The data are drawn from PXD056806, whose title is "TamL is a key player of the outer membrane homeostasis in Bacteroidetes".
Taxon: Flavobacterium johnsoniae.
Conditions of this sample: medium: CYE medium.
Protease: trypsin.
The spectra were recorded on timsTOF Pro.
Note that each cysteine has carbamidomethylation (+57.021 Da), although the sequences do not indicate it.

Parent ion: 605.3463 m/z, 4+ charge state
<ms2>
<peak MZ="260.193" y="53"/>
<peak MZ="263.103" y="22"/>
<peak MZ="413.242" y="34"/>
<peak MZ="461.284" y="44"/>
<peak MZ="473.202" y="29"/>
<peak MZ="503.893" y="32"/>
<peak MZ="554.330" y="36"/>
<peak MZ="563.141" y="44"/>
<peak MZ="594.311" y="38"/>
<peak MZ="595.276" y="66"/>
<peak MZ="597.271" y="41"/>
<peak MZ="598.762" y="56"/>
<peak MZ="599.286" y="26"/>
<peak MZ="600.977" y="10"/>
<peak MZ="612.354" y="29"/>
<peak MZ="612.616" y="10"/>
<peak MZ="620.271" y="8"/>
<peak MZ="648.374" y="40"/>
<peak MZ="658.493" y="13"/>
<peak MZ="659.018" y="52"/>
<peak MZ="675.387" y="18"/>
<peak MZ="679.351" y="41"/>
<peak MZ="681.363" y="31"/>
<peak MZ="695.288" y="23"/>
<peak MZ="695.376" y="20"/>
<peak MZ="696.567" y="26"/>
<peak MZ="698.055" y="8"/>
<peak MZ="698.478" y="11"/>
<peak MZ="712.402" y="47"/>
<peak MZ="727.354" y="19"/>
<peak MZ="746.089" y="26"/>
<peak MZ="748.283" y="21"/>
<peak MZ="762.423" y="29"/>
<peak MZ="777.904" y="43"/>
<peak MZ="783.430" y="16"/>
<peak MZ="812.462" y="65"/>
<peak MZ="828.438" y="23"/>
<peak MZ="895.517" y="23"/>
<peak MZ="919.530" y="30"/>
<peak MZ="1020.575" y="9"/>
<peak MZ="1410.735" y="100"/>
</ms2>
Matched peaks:
  260.193 y2
  413.242 y7^2
  648.374 y12^2
  695.376 y6-NH3
  712.402 y6
  762.423 y14^2
  895.517 b9
  1410.735 y13
Peptide: LAPTQATLVIDGGDKIISIHDIK, probability 90%
Mass error: +1.3 ppm | Matched intensity: 26% | Bond coverage: 6 of 22 | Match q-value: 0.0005 | Protein match: Heavy metal translocating P-type ATPase (Fjoh_3074, A5FFC0) | Residues: 331-353 | Protein's organism: Flavobacterium johnsoniae | Residues whose order the peaks leave open: L1-V9, G12-I16, S18-D21, I22-K23